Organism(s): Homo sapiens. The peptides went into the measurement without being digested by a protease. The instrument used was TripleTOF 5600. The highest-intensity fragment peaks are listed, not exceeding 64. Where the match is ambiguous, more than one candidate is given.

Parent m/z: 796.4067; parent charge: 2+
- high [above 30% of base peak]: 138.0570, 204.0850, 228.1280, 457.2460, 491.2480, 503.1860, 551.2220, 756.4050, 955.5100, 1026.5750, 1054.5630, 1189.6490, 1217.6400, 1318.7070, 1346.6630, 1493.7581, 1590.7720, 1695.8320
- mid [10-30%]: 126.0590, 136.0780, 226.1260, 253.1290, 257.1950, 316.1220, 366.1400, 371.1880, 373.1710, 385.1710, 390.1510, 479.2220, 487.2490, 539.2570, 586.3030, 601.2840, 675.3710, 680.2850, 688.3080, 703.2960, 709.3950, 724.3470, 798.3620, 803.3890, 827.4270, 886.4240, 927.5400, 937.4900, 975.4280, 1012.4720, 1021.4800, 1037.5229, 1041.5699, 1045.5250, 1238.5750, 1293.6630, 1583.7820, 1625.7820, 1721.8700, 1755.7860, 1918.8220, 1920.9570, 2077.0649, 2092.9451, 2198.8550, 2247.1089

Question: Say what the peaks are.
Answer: [(586.30, "b(5)"), (756.41, "b(7) +IG"), (827.43, "b(8) +A"), (955.51, "b(9) +Q"), (1054.56, "b(10) +V"), (1217.64, "b(11) +Y"), (1346.66, "b(12) +E"), (937.49, "b(9)-H2O"), (1037.52, "b(10)-NH3"), (1026.58, "a(10)"), (1189.65, "a(11)"), (136.08, "imm(Y)")]

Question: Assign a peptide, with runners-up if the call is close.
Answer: {"DNVRTIGAQVYEQV": "99%"}

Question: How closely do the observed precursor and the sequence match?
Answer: Theory gives m/z 796.4074; the error is then -0.8 ppm.